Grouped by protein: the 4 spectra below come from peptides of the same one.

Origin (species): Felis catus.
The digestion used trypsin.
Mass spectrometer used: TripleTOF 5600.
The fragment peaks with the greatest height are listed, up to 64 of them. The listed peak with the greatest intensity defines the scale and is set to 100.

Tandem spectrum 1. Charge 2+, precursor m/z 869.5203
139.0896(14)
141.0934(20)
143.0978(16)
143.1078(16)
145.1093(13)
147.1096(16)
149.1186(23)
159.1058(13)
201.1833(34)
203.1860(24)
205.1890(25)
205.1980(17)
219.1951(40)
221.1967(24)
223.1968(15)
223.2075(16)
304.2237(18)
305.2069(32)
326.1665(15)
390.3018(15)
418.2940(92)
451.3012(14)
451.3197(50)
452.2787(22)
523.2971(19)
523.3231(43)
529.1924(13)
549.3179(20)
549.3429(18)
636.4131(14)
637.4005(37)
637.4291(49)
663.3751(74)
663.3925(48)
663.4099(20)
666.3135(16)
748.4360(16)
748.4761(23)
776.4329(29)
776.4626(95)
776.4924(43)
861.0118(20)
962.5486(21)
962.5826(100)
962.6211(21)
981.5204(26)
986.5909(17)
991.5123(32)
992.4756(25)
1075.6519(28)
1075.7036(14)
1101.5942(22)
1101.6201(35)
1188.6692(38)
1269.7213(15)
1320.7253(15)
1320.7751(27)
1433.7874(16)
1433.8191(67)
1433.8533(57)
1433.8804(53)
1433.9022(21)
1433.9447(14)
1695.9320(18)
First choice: (+304.21)-LMNLPLDSVK(+304.21), probability 99%
Identified fragments: a1 (390.3018) | b1 (418.2940) | y1 (451.3197) | b2 (549.3429) | y3 (637.4291) | b3 (663.3751) | b4 (776.4626) | parent-NH3 2+ (861.0118) | y6 (962.5826) | b6 (986.5909) | y7 (1075.6519) | b7 (1101.6201) | b8 (1188.6692) | b9-H2O (1269.7213) | y9 (1320.7253)

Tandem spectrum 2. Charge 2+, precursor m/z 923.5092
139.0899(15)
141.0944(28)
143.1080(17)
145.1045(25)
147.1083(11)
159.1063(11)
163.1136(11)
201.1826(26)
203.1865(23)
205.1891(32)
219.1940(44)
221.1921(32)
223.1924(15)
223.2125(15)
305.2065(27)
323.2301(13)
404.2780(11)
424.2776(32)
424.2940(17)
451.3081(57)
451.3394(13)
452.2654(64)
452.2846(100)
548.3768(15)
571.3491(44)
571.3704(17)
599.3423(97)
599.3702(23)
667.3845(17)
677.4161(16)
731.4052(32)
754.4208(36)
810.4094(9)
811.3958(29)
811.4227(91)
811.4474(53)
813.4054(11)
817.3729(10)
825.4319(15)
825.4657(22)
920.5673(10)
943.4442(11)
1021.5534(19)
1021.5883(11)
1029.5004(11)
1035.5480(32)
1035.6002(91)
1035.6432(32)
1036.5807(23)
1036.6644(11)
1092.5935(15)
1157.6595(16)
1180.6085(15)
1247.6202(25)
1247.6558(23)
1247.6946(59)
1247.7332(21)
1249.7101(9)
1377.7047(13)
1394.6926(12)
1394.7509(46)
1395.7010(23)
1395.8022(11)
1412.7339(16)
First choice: (+304.21)-FFPDPIASSEK(+304.21), probability 99%
Identified fragments: a1 (424.2940) | y1 (451.3081) | b1 (452.2846) | a2 (571.3491) | b2 (599.3423) | y3 (667.3845) | y4 (754.4208) | b4 (811.4227) | y5 (825.4657) | b6 (1021.5534) | y7 (1035.6002) | b7 (1092.5935) | y9 (1247.6946) | b10-H2O (1377.7047) | y10 (1394.7509) | b10 (1395.7010)

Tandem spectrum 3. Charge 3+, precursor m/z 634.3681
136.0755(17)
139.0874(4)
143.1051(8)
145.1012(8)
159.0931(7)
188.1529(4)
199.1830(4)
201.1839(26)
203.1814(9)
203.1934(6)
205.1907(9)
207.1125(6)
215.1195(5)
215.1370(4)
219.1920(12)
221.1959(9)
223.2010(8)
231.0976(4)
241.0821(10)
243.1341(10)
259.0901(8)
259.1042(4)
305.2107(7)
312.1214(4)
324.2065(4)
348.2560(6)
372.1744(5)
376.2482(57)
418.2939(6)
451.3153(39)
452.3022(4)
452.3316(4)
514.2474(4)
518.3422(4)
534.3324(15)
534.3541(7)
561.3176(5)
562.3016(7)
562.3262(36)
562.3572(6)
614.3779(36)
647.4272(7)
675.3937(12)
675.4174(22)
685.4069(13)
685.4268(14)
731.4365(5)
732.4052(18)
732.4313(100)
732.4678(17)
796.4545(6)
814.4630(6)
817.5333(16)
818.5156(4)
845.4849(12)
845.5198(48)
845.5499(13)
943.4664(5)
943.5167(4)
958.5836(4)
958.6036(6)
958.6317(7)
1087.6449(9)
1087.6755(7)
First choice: (+304.21)-AWLGLLEEAYK(+304.21), probability 99%
Identified fragments: imm. Y (136.0755) | imm. W (159.0931) | internal LE-CO (215.1370) | internal EE-CO (231.0976) | internal EE-H2O (241.0821) | internal LE (243.1341) | internal EE (259.0901) | intact tag (305.2107) | a1 (348.2560) | internal LEE (372.1744) | b1 (376.2482) | y1 (451.3153) | a2 (534.3324) | b2 (562.3262) | y2 (614.3779) | a3 (647.4272) | b3 (675.4174) | y3 (685.4268) | b4 (732.4313) | y4-H2O (796.4545) | y4 (814.4630) | b5 (845.5198) | y5 (943.5167) | b6 (958.6036) | b7 (1087.6449)

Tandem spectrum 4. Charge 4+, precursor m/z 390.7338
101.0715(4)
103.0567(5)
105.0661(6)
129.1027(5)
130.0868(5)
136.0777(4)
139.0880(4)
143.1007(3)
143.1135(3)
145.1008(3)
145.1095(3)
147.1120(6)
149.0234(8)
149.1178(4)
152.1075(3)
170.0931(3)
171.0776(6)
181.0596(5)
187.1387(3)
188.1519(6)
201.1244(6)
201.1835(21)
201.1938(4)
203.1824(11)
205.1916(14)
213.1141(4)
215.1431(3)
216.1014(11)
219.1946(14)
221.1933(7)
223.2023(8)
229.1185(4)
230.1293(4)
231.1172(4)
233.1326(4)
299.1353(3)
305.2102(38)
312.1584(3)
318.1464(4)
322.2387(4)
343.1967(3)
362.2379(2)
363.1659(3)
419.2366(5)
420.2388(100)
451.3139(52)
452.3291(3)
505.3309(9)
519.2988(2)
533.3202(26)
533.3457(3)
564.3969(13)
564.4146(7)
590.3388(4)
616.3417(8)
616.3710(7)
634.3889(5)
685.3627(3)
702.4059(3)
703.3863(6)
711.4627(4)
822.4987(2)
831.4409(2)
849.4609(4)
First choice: (+304.21)-DLTSQFLK(+304.21), probability 98%
Identified fragments: imm. Q (101.0715) | intact tag (305.2102) | internal SQF (363.1659) | b1 (420.2388) | y1 (451.3139) | a2 (505.3309) | b2 (533.3202) | y2 (564.3969) | b4-H2O (703.3863) | y3 (711.4627) | y4-NH3 (822.4987) | b5-H2O (831.4409) | b5 (849.4609)

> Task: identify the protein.
Niban 1/2/3 domain-containing protein (NIBAN1, A0ABI7WMA9).

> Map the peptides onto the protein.
DLTSQFLK (53-60), FFPDPIASSEK (139-149), AWLGLLEEAYK (271-281), LMNLPLDSVK (396-405).

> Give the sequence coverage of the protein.
They cover 4% of the protein, 40 of its 930 residues.